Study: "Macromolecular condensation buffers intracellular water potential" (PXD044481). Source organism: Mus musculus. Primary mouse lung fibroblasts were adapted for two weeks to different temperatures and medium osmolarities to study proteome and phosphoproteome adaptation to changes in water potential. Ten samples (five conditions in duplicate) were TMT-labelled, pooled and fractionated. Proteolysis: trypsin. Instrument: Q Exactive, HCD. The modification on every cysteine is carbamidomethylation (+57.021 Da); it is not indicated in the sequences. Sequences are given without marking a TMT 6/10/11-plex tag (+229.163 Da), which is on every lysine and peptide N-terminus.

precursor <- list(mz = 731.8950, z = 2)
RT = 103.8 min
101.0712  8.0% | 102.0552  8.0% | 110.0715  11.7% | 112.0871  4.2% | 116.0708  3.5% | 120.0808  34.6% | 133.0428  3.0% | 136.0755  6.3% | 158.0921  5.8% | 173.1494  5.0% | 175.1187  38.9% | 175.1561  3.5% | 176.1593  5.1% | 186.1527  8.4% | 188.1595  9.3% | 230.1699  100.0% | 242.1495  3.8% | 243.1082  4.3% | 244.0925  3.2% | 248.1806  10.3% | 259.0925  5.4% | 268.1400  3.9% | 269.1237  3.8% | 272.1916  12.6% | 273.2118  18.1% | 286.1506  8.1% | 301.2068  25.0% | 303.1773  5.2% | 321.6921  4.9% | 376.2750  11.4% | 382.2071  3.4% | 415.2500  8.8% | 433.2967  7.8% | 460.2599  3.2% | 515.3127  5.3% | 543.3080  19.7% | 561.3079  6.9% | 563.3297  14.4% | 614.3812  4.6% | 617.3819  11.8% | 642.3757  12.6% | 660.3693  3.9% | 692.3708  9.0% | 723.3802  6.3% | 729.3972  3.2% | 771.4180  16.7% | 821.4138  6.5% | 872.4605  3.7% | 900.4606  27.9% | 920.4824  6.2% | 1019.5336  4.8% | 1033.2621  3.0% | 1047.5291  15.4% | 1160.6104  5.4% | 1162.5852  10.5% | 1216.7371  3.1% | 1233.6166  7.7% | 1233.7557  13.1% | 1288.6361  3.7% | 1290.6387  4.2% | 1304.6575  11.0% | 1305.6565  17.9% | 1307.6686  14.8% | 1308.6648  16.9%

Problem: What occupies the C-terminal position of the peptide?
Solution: R = arginine.

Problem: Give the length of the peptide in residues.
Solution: Residue count: 10.

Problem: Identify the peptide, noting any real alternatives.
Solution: ANQVEEFLQR
How sure: 0.99

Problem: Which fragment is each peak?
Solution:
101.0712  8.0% imm. Q | 102.0552  8.0% imm. E | 110.0715  11.7% n/a | 112.0871  4.2% imm. R-17 | 116.0708  3.5% n/a | 120.0808  34.6% imm. F | 133.0428  3.0% n/a | 136.0755  6.3% n/a | 158.0921  5.8% y(1)-17 | 173.1494  5.0% n/a | 175.1187  38.9% y(1) | 175.1561  3.5% n/a | 176.1593  5.1% n/a | 186.1527  8.4% n/a | 188.1595  9.3% n/a | 230.1699  100.0% cleaved tag | 242.1495  3.8% internal LQ | 243.1082  4.3% internal NQ | 244.0925  3.2% n/a | 248.1806  10.3% n/a | 259.0925  5.4% internal EE | 268.1400  3.9% n/a | 269.1237  3.8% n/a | 272.1916  12.6% n/a | 273.2118  18.1% a(1) | 286.1506  8.1% y(2)-17 | 301.2068  25.0% b(1) | 303.1773  5.2% y(2) | 321.6921  4.9% n/a | 376.2750  11.4% n/a | 382.2071  3.4% n/a | 415.2500  8.8% b(2) | 433.2967  7.8% n/a | 460.2599  3.2% n/a | 515.3127  5.3% a(3) | 543.3080  19.7% b(3) | 561.3079  6.9% n/a | 563.3297  14.4% y(4) | 614.3812  4.6% a(4) | 617.3819  11.8% n/a | 642.3757  12.6% b(4) | 660.3693  3.9% n/a | 692.3708  9.0% y(5) | 723.3802  6.3% prec-17^2 | 729.3972  3.2% n/a | 771.4180  16.7% b(5) | 821.4138  6.5% y(6) | 872.4605  3.7% a(6) | 900.4606  27.9% b(6) | 920.4824  6.2% y(7) | 1019.5336  4.8% a(7) | 1033.2621  3.0% n/a | 1047.5291  15.4% b(7) | 1160.6104  5.4% b(8) | 1162.5852  10.5% y(9) | 1216.7371  3.1% n/a | 1233.6166  7.7% n/a | 1233.7557  13.1% n/a | 1288.6361  3.7% n/a | 1290.6387  4.2% n/a | 1304.6575  11.0% n/a | 1305.6565  17.9% n/a | 1307.6686  14.8% n/a | 1308.6648  16.9% n/a